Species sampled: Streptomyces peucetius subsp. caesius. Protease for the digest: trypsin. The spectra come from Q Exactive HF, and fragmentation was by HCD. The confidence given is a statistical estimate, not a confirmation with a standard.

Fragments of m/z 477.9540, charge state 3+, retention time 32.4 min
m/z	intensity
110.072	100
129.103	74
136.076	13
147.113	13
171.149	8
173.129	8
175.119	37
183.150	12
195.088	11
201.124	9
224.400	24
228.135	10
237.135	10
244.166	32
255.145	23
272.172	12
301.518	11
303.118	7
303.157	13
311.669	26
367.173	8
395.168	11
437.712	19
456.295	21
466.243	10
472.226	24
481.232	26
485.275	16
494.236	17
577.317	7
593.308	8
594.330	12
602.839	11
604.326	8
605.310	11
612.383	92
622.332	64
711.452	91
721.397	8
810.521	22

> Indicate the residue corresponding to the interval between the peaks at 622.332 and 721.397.
A residue mass of 99.068, that of valine (V), matches the observed gap of 99.065.

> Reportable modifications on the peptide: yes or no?
Nope.

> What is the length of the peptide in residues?
Length: 14 residues.

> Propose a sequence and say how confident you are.
#1 KVGAEHVVGVALPR - 0.99

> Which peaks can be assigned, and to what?
110.072: imm H
612.383: y6
711.452: y7
622.332: b6
175.119: y1
311.669: b6(2+)
255.145: y2-NH3
810.521: y8
456.295: y4
485.275: b5
303.157: b6-NH3(2+)
594.330: y12-NH3(2+)
272.172: y2
605.310: b6-NH3
602.839: y12(2+)
395.168: internal GAEH
228.135: internal VGA
237.135: internal HV
721.397: b7
604.326: b6-H2O

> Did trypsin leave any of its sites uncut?
1: after K1.

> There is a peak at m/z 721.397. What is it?
The peak at m/z 721.397 is the ion b7, which here means the first 7 residues (KVGAEHV), charge 1+.